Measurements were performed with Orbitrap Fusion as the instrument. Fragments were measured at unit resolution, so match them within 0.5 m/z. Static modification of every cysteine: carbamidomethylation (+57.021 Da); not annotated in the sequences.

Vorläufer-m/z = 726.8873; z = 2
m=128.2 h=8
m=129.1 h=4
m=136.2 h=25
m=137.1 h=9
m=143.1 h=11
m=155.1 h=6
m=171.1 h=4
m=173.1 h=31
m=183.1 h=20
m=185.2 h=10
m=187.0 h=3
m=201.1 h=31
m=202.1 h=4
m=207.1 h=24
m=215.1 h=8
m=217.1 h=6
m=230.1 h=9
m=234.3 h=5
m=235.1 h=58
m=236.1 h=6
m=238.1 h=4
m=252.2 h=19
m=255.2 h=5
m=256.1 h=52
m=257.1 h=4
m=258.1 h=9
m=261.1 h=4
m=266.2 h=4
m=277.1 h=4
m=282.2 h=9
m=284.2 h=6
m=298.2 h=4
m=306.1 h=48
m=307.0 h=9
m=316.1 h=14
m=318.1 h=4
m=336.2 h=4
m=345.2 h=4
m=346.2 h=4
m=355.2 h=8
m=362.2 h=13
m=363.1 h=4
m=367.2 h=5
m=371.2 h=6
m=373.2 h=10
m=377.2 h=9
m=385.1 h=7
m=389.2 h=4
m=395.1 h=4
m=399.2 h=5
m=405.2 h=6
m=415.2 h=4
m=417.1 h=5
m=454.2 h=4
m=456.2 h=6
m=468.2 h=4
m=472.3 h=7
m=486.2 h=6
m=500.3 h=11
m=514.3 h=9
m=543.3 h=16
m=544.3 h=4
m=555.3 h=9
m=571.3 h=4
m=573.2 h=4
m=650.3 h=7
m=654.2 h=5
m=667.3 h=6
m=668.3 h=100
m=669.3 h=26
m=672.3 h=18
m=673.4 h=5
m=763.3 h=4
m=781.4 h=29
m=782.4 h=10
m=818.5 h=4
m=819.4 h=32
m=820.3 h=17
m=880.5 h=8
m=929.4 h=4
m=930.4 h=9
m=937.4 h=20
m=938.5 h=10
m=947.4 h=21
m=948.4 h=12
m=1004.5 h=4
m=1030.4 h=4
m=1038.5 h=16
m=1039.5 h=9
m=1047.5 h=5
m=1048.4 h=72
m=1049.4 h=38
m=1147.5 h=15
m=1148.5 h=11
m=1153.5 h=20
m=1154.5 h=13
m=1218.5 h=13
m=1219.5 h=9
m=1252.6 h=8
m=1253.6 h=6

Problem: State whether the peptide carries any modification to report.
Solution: Yes, record a heavy SILAC label on K14.

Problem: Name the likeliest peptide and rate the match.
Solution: VTVDTGVIPASEEK(+8.01)
Reliability: 0.99

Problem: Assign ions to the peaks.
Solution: y1+ = 155.1, a2+ = 173.1, b2-H2O+ = 183.1, b2+ = 201.1, y2-H2O+ = 266.2, b3-H2O+ = 282.2, y2+ = 284.2, y3-H2O+ = 395.1, b4+ = 415.2, y4+ = 500.3, b6-H2O+ = 555.3, y5+ = 571.3, b6+ = 573.2, y6-H2O+ = 650.3, b7-H2O+ = 654.2, y6+ = 668.3, y6+ M+1 = 669.3, b7+ = 672.3, b7+ M+1 = 673.4, y7-H2O+ = 763.3, y7+ = 781.4, y7+ M+1 = 782.4, y8+ = 880.5, y9+ = 937.4, y9+ M+1 = 938.5, y10+ = 1038.5, y10+ M+1 = 1039.5, y11+ = 1153.5, y11+ M+1 = 1154.5, y12+ = 1252.6, y12+ M+1 = 1253.6

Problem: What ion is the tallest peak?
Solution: The ion observed at m/z 668.3 is y6+. It represents the last 6 residues (PASEEK), charge 1+.

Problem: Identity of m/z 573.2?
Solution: The signal at m/z 573.2 corresponds to b6+, namely the first 6 residues (VTVDTG), charge 1+.